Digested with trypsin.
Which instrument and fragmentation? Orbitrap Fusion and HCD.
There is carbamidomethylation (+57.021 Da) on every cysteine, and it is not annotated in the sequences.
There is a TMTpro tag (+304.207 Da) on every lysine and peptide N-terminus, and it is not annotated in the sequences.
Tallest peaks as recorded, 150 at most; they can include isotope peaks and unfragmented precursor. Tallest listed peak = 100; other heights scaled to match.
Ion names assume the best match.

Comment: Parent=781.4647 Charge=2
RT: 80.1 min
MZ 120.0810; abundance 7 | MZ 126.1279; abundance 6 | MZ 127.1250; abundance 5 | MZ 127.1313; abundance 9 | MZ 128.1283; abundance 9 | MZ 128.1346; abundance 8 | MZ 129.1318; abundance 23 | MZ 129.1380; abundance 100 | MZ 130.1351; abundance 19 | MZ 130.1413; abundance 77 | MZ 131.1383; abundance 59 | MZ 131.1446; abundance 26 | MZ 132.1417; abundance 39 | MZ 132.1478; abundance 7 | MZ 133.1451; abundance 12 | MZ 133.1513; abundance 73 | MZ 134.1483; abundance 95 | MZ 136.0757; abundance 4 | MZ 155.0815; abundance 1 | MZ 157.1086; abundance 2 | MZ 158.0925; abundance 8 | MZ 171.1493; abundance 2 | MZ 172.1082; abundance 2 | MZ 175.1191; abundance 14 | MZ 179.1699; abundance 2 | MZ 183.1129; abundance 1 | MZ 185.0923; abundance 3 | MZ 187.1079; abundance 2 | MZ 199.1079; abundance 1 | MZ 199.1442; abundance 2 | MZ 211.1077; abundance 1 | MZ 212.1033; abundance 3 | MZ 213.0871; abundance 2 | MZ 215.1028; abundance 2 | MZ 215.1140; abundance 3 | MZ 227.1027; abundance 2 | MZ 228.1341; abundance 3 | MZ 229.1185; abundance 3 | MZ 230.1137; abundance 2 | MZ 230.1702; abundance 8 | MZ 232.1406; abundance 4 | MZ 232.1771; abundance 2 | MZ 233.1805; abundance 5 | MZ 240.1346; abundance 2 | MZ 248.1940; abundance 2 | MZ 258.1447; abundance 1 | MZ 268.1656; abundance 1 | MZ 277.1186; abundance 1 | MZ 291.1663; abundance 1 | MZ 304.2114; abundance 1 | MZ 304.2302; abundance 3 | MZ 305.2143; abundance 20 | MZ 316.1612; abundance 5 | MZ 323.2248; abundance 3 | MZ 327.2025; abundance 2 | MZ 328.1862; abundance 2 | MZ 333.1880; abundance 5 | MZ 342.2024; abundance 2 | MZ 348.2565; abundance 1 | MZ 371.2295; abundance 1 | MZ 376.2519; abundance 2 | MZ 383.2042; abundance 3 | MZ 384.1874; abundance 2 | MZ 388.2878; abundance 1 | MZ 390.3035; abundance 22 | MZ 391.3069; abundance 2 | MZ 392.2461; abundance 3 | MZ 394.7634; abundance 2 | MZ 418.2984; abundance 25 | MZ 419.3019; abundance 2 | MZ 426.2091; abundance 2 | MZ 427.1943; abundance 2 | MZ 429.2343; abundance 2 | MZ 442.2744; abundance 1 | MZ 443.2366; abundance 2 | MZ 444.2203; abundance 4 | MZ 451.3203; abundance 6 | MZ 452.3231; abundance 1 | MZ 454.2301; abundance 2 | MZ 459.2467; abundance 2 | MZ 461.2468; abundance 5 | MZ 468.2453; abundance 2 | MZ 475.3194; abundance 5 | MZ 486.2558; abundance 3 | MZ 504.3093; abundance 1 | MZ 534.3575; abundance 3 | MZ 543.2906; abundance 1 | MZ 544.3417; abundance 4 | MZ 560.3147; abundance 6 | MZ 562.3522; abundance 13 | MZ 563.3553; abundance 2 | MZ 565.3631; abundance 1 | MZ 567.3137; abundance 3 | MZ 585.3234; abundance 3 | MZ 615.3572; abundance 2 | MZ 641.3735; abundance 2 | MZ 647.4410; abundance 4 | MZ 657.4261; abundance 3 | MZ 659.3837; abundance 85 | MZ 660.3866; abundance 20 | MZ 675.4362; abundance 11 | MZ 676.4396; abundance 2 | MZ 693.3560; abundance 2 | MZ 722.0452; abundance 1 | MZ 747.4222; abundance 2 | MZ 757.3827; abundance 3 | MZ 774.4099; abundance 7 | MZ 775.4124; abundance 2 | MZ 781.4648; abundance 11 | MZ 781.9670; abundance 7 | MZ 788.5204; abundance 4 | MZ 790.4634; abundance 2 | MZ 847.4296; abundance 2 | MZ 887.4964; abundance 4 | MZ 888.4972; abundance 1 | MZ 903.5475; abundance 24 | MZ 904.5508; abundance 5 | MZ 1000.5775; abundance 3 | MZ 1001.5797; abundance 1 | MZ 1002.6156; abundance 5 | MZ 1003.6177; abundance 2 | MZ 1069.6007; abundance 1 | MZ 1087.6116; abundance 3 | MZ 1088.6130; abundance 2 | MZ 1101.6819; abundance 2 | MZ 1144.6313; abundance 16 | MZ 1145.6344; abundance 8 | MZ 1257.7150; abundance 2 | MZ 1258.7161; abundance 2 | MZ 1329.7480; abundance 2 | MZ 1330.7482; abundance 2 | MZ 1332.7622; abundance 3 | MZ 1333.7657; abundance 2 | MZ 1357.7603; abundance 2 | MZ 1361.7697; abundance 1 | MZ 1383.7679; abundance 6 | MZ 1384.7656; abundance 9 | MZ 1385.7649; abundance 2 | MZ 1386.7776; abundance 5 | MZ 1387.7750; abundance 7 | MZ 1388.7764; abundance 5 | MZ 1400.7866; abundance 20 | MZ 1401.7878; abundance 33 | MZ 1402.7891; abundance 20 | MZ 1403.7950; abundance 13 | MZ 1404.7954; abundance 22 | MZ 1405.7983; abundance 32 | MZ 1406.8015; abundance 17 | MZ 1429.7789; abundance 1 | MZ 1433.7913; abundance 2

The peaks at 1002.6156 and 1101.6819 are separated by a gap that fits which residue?
The spacing of 99.0663 matches valine (V), whose residue mass is 99.0684.

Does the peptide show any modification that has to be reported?
No, none.

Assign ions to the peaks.
175.12 (y(1) +R), 232.14 (y(2) +G), 333.19 (y(3) +T), 461.25 (y(4) +Q), 560.31 (y(5) +V), 659.38 (y(6) +V), 774.41 (y(7) +D), 887.50 (y(8) +L), 1000.58 (y(9) +I), 1087.61 (y(10) +S), 1144.63 (y(11) +G), 418.30 (b(1) +I), 475.32 (b(2) +G), 562.35 (b(3) +S), 675.44 (b(4) +I), 788.52 (b(5) +L), 903.55 (b(6) +D), 1002.62 (b(7) +V), 1101.68 (b(8) +V), 157.11 (y(1)-H2O), 158.09 (y(1)-NH3), 215.11 (y(2)-NH3), 316.16 (y(3)-NH3), 443.24 (y(4)-H2O), 444.22 (y(4)-NH3), 543.29 (y(5)-NH3), 641.37 (y(6)-H2O), 757.38 (y(7)-NH3), 1069.60 (y(10)-H2O), 544.34 (b(3)-H2O), 657.43 (b(4)-H2O), 390.30 (a(1)), 534.36 (a(3)), 647.44 (a(4)), 781.46 (prec 2+), 171.15 (internal-VV-CO), 187.11 (internal-DV-CO), 199.14 (internal-VV), 212.10 (internal-QT-H2O), 215.10 (internal-DV), 228.13 (internal-VQ), 229.12 (internal-LD), 230.11 (internal-QT), 240.13 (internal-GSI-H2O), 258.14 (internal-GSI), 327.20 (internal-VVQ), 328.19 (internal-LDV), 342.20 (internal-ILD), 371.23 (internal-GSIL), 429.23 (internal-SILD), 305.21 (intact tag), 126.13 (reporter ion), 127.13 (reporter ion), 127.13 (reporter ion), 128.13 (reporter ion), 128.13 (reporter ion), 129.13 (reporter ion), 129.14 (reporter ion), 130.14 (reporter ion), 130.14 (reporter ion), 131.14 (reporter ion), 131.14 (reporter ion), 132.14 (reporter ion), 132.15 (reporter ion), 133.15 (reporter ion), 133.15 (reporter ion), 134.15 (reporter ion), 391.31 (a(1) isotope), 419.30 (b(1) isotope), 563.36 (b(3) isotope), 660.39 (y(6) isotope), 676.44 (b(4) isotope), 775.41 (y(7) isotope), 781.97 (prec 2+ isotope), 888.50 (y(8) isotope), 904.55 (b(6) isotope), 1001.58 (y(9) isotope), 1003.62 (b(7) isotope), 1088.61 (y(10) isotope), 1145.63 (y(11) isotope)

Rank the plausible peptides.
IGSILDVVQTGR, near certain

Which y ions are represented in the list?
y1, y2, y3, y4, y5, y6, y7, y8, y9, y10 and y11.

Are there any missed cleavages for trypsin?
It has none.

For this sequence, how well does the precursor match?
Against the calculated m/z of 781.4653, the error is -0.7 ppm.

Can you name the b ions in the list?
b1, b2, b3, b4, b5, b6, b7 and b8.